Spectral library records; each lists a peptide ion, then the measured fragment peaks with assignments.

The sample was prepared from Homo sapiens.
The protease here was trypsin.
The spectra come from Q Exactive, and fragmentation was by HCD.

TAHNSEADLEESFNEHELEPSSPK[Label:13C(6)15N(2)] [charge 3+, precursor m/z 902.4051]
(102.055 12) "imm(E)"
(110.071 100) "imm(H)"
(120.081 17) "imm(F)"
(129.102 9)
(136.075 16)
(137.103 5)
(137.116 16) "y1-18"
(138.066 7)
(145.097 4) "a2"
(155.127 15) "y1"
(175.119 6)
(185.127 4)
(201.123 4)
(202.081 8) "internal NS"
(203.066 10)
(207.087 4)
(207.112 4)
(209.104 6) "internal AH"
(211.143 4)
(213.086 4)
(217.081 4) "internal SE"
(224.113 4) "internal HN-28"
(234.169 13) "y2-18"
(243.133 5) "internal LE"
(248.113 4)
(249.097 4) "internal EH-18"
(251.177 4)
(252.108 22) "internal HN"
(252.179 65) "y2"
(254.113 5)
(256.173 4)
(267.108 7) "internal EH"
(272.171 47)
(274.102 20)
(292.139 10) "b3-18"
(299.137 3)
(310.150 44) "b3"
(339.211 16) "y3"
(361.207 4)
(376.150 4)
(396.196 4) "a4"
(409.170 5)
(424.192 16) "b4"
(437.166 3)
(464.331 15)
(499.277 7)
(505.286 5) "y5-18"
(509.233 5) "internal EHEL"
(511.224 7) "b5"
(516.268 7) "y9(2+)"
(523.295 58) "y5"
(570.309 4)
(634.324 4) "y6-18"
(637.809 4) "y11(2+)"
(640.265 6) "b6"
(652.335 7) "y6"
(654.244 5)
(710.476 4)
(711.296 6) "b7"
(752.309 5)
(754.856 5) "y13(2+)"
(755.353 5) "y13(2+)+i"
(765.417 12) "y7"
(772.351 4)
(819.877 3)
(826.328 13) "b8"
(839.365 8)
(845.040 9) "y22(3+)"
(845.378 18) "y22(3+)+i"
(885.440 8)
(894.467 15) "y8"
(895.458 5)
(896.369 3)
(897.397 4)
(939.415 7) "b9"
(940.936 4)
(942.465 4)
(981.452 4)
(986.411 4)
(997.931 3)
(998.491 4)
(1014.476 4)
(1031.517 13) "y9"
(1033.484 4) "y18(2+)"
(1043.529 5)
(1061.547 7)
(1068.438 4) "b10"
(1069.448 4) "b10+i"
(1092.448 6)
(1098.461 3)
(1115.458 4)
(1141.503 6) "y20(2+)"
(1160.555 6) "y10"
(1198.532 8) "y21(2+)"
(1203.545 7)
(1274.616 6) "y11"
(1366.609 5)
(1421.660 3) "y12"
(1508.700 4) "y13"
(1637.720 3)
Chance of being right: 99%

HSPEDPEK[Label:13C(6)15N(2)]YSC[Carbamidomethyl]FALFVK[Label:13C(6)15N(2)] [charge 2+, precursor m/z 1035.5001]
(110.071 60) "imm(H)"
(118.214 3)
(120.081 16) "imm(F)"
(129.102 4)
(136.076 3) "imm(Y)"
(137.104 3)
(137.116 24) "y1-18"
(152.081 3)
(155.127 13) "y1"
(156.076 3)
(180.077 6)
(185.092 5) "internal SP"
(185.127 7) "internal AL"
(197.103 19) "a2"
(199.107 6) "internal PE-28"
(225.098 100) "b2"
(227.102 15) "internal PE"
(231.097 4)
(254.195 14) "y2"
(342.128 21) "internal PED"
(363.213 3) "internal PEK[Label:13C(6)15N(2)]"
(401.263 14) "y3"
(429.159 10) "internal SPED"
(514.347 5) "y4"
(548.211 14) "b5-18"
(566.221 32) "b5"
(686.336 5)
(904.840 10)
(923.451 17) "y15(2+)"
(966.967 5) "y16(2+)"
(967.472 13)
(979.524 7) "y8"
(1026.500 7) "precursor-18(2+)"
(1026.978 5) "precursor-17(2+)"
(1037.164 8)
(1142.558 13)
(1164.048 4)
(1504.745 16)
Chance of being right: 99%